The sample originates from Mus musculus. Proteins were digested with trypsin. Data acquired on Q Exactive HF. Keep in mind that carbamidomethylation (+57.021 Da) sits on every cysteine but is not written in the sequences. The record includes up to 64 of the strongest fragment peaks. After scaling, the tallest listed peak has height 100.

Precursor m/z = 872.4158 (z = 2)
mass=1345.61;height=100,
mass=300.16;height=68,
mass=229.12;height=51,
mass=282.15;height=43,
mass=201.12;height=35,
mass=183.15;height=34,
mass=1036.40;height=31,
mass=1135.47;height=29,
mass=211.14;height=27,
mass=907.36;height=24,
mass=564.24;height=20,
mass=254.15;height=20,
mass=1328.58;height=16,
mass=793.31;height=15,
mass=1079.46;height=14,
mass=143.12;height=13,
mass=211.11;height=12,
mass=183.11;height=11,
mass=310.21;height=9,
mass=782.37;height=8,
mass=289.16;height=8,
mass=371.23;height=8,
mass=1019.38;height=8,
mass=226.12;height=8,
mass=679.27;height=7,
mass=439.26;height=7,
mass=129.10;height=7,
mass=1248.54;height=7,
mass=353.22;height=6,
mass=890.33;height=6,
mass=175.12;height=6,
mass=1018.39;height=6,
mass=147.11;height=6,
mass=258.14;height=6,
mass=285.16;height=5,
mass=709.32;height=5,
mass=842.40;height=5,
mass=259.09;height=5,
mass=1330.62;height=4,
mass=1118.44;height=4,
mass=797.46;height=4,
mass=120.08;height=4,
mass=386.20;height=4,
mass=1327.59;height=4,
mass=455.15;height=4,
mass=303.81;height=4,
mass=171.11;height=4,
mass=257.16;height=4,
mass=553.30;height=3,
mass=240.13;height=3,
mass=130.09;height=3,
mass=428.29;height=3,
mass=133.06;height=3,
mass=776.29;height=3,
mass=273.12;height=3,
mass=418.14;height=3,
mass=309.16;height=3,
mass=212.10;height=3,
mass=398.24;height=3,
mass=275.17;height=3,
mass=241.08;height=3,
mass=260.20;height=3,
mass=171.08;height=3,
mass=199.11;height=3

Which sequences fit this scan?
* EVAVPIVENNDCEQK, 0.99

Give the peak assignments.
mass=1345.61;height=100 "y11",
mass=300.16;height=68 "b3",
mass=229.12;height=51 "b2",
mass=282.15;height=43 "b3-H2O",
mass=201.12;height=35 "a2",
mass=183.15;height=34 "int. PI-CO",
mass=1036.40;height=31 "y8",
mass=1135.47;height=29 "y9",
mass=211.14;height=27 "int. PI",
mass=907.36;height=24 "y7",
mass=564.24;height=20 "y4",
mass=254.15;height=20 "n/a",
mass=1328.58;height=16 "y11-NH3",
mass=793.31;height=15 "y6",
mass=1079.46;height=14 "n/a",
mass=143.12;height=13 "int. VA-CO",
mass=211.11;height=12 "b2-H2O",
mass=183.11;height=11 "n/a",
mass=310.21;height=9 "int. VPI",
mass=782.37;height=8 "n/a",
mass=289.16;height=8 "n/a",
mass=371.23;height=8 "n/a",
mass=1019.38;height=8 "y8-NH3",
mass=226.12;height=8 "n/a",
mass=679.27;height=7 "y5",
mass=439.26;height=7 "int. PIVE",
mass=129.10;height=7 "y1-H2O",
mass=1248.54;height=7 "y10",
mass=353.22;height=6 "n/a",
mass=890.33;height=6 "y7-NH3",
mass=175.12;height=6 "n/a",
mass=1018.39;height=6 "y8-H2O",
mass=147.11;height=6 "y1",
mass=258.14;height=6 "y2-NH3",
mass=285.16;height=5 "n/a",
mass=709.32;height=5 "n/a",
mass=842.40;height=5 "n/a",
mass=259.09;height=5 "n/a",
mass=1330.62;height=4 "n/a",
mass=1118.44;height=4 "y9-NH3",
mass=797.46;height=4 "n/a",
mass=120.08;height=4 "n/a",
mass=386.20;height=4 "y3-H2O",
mass=1327.59;height=4 "y11-H2O",
mass=455.15;height=4 "n/a",
mass=303.81;height=4 "n/a",
mass=171.11;height=4 "int. VA",
mass=257.16;height=4 "y2-H2O",
mass=553.30;height=3 "int. PIVEN",
mass=240.13;height=3 "n/a",
mass=130.09;height=3 "y1-NH3",
mass=428.29;height=3 "n/a",
mass=133.06;height=3 "n/a",
mass=776.29;height=3 "y6-NH3",
mass=273.12;height=3 "n/a",
mass=418.14;height=3 "int. CEQ",
mass=309.16;height=3 "n/a",
mass=212.10;height=3 "n/a",
mass=398.24;height=3 "n/a",
mass=275.17;height=3 "y2",
mass=241.08;height=3 "n/a",
mass=260.20;height=3 "n/a",
mass=171.08;height=3 "n/a",
mass=199.11;height=3 "n/a"

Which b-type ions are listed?
b2 and b3.

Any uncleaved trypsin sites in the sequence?
None.

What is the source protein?
Mast cell protease-11 (Prss34, Q80UR4), residues 187 to 201; it is shared, with other genes numbering 2.